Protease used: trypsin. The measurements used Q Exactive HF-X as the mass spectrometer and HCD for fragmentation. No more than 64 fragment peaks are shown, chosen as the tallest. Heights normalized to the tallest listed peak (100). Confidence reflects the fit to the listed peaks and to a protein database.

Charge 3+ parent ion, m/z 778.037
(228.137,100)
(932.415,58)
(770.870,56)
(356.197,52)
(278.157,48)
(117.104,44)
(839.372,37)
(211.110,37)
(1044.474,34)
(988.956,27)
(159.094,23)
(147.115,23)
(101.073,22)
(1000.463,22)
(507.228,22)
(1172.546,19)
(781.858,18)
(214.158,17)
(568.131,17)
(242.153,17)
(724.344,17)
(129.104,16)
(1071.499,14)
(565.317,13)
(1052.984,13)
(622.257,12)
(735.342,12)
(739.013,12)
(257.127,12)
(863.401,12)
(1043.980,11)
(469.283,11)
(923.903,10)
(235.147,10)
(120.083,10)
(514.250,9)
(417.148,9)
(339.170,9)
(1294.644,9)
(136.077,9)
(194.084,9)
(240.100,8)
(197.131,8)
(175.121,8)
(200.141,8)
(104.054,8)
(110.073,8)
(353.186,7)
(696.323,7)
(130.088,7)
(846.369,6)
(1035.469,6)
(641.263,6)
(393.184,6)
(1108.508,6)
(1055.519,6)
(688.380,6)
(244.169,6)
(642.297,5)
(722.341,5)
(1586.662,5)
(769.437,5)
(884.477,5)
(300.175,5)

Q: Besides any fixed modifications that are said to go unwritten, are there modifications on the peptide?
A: No reportable modification.

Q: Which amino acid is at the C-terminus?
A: Lysine, i.e. K.

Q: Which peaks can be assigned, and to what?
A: Imm-Q (101.07); Imm-M (104.05); Imm-H (110.07); Imm-F (120.08); y1-H2O (129.10); y1-NH3 (130.09); y1 (147.12); Imm-W (159.09); a2 (200.14); b2-NH3 (211.11); int(QL-CO) (214.16); b2 (228.14); int(QL) (242.15); int(QQ) (257.13); y2 (278.16); int(LW) (300.18); b3-NH3 (339.17); b3 (356.20); y3 (393.18); int(WDD) (417.15); b4 (469.28); y4 (507.23); y5 (622.26); y11-NH3++ (642.30); y12++ (724.34); y6 (735.34); y13++ (781.86); y14++ (839.37); y7-NH3 (846.37); y7 (863.40); y15-NH3++ (923.90); y15++ (932.42); y16++ (988.96); y8 (1000.46); y17-H2O++ (1043.98); y17-NH3++ (1044.47); y17++ (1052.98); y9 (1071.50); y18-NH3++ (1108.51); y10 (1172.55)

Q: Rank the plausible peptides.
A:
1. VQQLWDDFQTAHQLDNDMK	99%

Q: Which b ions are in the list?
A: b2, b3 and b4.